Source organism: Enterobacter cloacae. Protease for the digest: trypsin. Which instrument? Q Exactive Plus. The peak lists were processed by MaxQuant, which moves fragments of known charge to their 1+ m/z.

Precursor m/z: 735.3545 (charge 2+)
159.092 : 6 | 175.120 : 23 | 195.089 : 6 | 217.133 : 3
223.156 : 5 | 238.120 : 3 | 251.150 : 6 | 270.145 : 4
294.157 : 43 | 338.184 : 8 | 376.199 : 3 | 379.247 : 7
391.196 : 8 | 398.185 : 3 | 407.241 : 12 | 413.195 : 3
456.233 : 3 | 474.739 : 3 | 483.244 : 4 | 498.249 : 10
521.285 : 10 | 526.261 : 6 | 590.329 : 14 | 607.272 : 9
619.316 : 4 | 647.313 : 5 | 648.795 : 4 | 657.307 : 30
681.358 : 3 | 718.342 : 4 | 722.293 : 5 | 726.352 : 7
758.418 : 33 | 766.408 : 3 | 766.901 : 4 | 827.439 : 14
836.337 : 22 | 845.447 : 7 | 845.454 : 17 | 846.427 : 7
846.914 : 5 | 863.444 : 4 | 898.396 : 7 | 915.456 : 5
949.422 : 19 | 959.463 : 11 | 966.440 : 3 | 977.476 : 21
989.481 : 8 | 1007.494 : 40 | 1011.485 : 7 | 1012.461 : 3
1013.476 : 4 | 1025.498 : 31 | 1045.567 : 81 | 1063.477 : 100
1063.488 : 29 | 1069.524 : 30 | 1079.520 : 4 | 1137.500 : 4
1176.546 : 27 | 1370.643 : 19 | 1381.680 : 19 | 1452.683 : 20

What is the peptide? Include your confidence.
- VGHLNLNDTDTDR: 99%

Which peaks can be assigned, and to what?
175.12 [y1]; 391.20 [y3]; 607.27 [y5]; 722.29 [y6]; 836.34 [y7]; 949.42 [y8]; 1063.48 [y9]; 1176.55 [y10]; 657.31 [y11^2+]; 1370.64 [y12]; 294.16 [b3]; 407.24 [b4]; 521.29 [b5]; 863.44 [b8]; 1079.52 [b10]; 648.80 [y11-17^2+]; 379.25 [a4]; 726.35 [precursor-18^2+]